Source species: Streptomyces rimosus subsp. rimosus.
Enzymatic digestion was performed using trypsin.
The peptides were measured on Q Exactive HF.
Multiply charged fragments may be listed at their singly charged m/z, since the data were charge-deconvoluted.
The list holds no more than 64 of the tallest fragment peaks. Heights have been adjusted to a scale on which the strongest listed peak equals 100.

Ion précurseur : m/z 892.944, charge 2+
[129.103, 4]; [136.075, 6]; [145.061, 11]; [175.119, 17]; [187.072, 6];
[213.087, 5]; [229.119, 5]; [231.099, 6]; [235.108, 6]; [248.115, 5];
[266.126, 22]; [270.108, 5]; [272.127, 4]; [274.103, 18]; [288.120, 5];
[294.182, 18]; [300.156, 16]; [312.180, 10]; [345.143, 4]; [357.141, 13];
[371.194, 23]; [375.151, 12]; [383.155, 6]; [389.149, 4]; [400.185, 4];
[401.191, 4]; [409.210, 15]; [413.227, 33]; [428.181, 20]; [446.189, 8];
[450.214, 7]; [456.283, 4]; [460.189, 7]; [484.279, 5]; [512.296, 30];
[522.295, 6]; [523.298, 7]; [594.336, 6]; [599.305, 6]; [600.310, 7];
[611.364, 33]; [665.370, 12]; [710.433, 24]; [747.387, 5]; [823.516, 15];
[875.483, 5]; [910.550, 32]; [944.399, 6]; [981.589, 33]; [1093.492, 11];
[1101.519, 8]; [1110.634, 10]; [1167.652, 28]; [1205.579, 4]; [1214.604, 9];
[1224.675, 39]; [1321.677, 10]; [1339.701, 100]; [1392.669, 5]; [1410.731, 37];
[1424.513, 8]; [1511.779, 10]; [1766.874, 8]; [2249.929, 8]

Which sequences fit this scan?
SGETAN(+0.98)GGEASLVVVTHR, 0.99

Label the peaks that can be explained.
y(13) 1339.701, y(12) 1224.675, y(14) 1410.731, y(3) 413.227, y(9) 981.589, y(5) 611.364, y(8) 910.550, y(4) 512.296, y(11) 1167.652, y(6) 710.433, b(5)-H2O 428.181, b(3) 274.103, y(1) 175.119, y(7) 823.516, b(4)-H2O 357.141, b(4) 375.151, b(2) 145.061, y(15) 1511.779, y(2) 312.180, y(10) 1110.634, b(5) 446.189, y(5)-NH3 594.336, internal GE 187.072, internal ET 231.099, internal ET-H2O 213.087, internal GET-H2O 270.108, y(15)-H2O²⁺ 747.387, internal GET 288.120, internal TAN(+0.98)G 345.143

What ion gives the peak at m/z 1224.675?
m/z 1224.675 is identified as y(12), representing the last 12 residues (GGEASLVVVTHR), charge 1+.

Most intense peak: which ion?
For m/z 1339.701, the assignment is y(13): the last 13 residues (NGGEASLVVVTHR), charge 1+.

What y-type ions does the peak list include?
y1, y2, y3, y4, y5, y6, y7, y8, y9, y10, y11, y12, y13, y14 and y15.

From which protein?
Homoserine dehydrogenase (hom, A0ABY3YYX2), residues 393 to 410.